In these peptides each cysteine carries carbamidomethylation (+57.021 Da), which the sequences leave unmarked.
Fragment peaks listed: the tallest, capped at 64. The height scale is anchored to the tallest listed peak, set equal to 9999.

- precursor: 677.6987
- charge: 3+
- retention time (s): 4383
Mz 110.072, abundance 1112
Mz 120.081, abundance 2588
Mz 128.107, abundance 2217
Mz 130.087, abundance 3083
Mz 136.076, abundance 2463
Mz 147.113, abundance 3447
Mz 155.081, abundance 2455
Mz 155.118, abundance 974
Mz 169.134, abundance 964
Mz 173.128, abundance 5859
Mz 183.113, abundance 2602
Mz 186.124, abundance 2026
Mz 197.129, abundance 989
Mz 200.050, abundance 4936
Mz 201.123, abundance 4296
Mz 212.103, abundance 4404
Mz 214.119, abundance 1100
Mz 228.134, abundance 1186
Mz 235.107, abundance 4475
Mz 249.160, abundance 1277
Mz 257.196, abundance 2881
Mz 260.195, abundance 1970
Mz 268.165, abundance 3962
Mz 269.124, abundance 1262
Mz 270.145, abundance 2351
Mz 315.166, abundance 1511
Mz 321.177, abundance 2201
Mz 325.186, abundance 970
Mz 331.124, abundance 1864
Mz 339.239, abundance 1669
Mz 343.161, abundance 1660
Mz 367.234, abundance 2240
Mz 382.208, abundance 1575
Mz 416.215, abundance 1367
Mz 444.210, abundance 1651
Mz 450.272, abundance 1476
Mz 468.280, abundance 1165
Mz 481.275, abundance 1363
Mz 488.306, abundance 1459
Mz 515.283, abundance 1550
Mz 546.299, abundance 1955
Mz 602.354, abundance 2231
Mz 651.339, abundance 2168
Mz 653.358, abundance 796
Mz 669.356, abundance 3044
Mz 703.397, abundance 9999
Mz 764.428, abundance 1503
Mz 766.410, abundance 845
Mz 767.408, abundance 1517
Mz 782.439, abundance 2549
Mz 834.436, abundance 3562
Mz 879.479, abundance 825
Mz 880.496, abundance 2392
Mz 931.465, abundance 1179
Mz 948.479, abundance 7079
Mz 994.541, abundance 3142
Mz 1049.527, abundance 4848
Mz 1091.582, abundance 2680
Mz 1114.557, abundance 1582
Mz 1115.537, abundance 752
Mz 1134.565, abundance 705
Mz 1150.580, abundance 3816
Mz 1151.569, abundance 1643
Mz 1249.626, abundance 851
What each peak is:
mz,ion
130.087,y(1)-NH3
147.113,y(1)
155.081,PG internal
173.128,a(2)
183.113,b(2)-H2O
201.123,b(2)
212.103,NP internal
228.134,IN internal
260.195,y(2)
268.165,PGL internal
269.124,NPG internal
270.145,b(3)-H2O
315.166,SIN internal
325.186,INP internal
331.124,TND internal
343.161,NDL internal
367.234,PGLV internal
382.208,INPG internal
416.215,TSIN internal
444.210,TNDL internal
468.280,PGLVT internal
488.306,y(4)
515.283,b(5)
602.354,y(5)
651.339,b(7)-H2O
669.356,b(7)
703.397,y(6)
764.428,b(8)-H2O
782.439,b(8)
834.436,y(7)
948.479,y(8)
1049.527,y(9)
1150.580,y(10)
Candidate peptides: {"VTSINPGLVTTNMTNDLIK": "99%"}
Elemental formula: C87H151N23O30S; Monoisotopic mass: 2030.0718 Da; Precursor mass error: +1.2 ppm; Matched intensity: 63%; Backbone bonds with an ion: 13 of 18; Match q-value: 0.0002; Protein: Farnesol dehydrogenase (724721, A0A7M7G1U9); Residues: 185-203

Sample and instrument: The sample derives from Apis mellifera. The protease used was trypsin. Data were collected on Q Exactive.